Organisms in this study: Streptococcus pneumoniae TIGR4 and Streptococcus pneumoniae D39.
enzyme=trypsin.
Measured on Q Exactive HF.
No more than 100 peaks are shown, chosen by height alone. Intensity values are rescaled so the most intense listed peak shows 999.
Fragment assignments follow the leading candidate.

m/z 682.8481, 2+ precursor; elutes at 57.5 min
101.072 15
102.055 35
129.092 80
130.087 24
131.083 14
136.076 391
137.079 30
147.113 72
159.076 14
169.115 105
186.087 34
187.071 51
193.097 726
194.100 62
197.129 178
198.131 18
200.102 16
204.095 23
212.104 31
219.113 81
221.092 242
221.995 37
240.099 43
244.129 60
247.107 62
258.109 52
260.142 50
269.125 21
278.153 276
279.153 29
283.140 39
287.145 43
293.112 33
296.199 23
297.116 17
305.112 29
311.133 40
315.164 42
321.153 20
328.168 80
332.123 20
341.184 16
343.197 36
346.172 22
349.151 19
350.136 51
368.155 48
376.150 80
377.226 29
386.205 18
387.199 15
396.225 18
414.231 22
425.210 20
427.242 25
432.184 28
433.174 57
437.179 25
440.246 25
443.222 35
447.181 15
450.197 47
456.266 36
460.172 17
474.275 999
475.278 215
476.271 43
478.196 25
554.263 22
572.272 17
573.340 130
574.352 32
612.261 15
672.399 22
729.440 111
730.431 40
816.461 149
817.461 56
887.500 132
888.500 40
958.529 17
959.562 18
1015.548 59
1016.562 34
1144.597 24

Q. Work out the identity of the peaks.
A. 147.113 is y1, 278.153 is y2, 377.226 is y3, 474.275 is y4, 573.340 is y5, 672.399 is y6, 729.440 is y7, 816.461 is y8, 887.500 is y9, 958.529 is y10, 1015.548 is y11, 1144.597 is y12, 221.092 is b2, 350.136 is b3, 478.196 is b5, 130.087 is y1-NH3, 260.142 is y2-H2O, 456.266 is y4-H2O, 332.123 is b3-H2O, 193.097 is a2, 450.197 is a5, 131.083 is int(AS-CO), 159.076 is int(AS), 187.071 is int(EG), 197.129 is int(VP), 200.102 is int(GAA), 240.099 is int(EGA-H2O), 244.129 is int(SGV), 258.109 is int(EGA), 293.112 is int(YE), 296.199 is int(VVP), 315.164 is int(ASGV), 328.168 is int(PVM), 343.197 is int(SGVV), 102.055 is E immonium, 136.076 is Y immonium, 137.079 is Y immonium iso1, 194.100 is a2 iso1, 198.131 is int(VP) iso1, 475.278 is y4 iso1, 817.461 is y8 iso1, 888.500 is y9 iso1

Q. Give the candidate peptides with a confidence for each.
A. {"GYEGAASGVVPVMK": "99%"}

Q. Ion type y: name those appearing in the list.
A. y1, y2, y3, y4, y5, y6, y7, y8, y9, y10, y11 and y12.